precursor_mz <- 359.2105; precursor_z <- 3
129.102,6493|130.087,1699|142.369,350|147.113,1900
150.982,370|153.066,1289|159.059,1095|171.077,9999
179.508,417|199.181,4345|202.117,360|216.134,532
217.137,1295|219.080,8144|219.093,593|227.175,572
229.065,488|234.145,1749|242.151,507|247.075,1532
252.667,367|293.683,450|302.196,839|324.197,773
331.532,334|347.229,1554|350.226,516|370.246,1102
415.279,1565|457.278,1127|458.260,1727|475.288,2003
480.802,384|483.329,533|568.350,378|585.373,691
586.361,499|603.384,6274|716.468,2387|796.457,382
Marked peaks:
y1-H2O: 129.102
y1-NH3: 130.087
y1: 147.113
internal LI-CO: 199.181
y2-H2O: 216.134
a2: 219.080
internal LI: 227.175
b2-H2O: 229.065
y2: 234.145
internal QL: 242.151
b2: 247.075
y5-NH3^2+: 293.683
y5^2+: 302.196
y3: 347.229
y6-NH3^2+: 350.226
internal IKQ: 370.246
y7^2+: 415.279
y4-H2O: 457.278
y4-NH3: 458.260
y4: 475.288
y8^2+: 480.802
internal LIKQ: 483.329
y5-H2O: 585.373
y5-NH3: 586.361
y5: 603.384
y6: 716.468
Top candidate: DMLIKQLSK [99%]
Mods: none | Precursor mass error: -1.0 ppm | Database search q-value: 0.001 | Protein: Citrate synthase (LOC113496076, A0A7E5VS57) | Protein's organism: Trichoplusia ni | Measured neutral mass: 1074.610 Da | Residues whose order the peaks leave open: none

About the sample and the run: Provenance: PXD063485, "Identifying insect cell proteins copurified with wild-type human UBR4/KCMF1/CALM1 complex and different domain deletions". organism=Trichoplusia ni. The sample: strain: High Five cells; material: purified recombinant human UBR4/KCMF1/CALM1 complex with copurified insect proteins; extract: HisTrap affinity and size-exclusion purification. The sample was digested using Asp-N. Mass spectrometer: Orbitrap Exploris 480. Fragmentation method: HCD.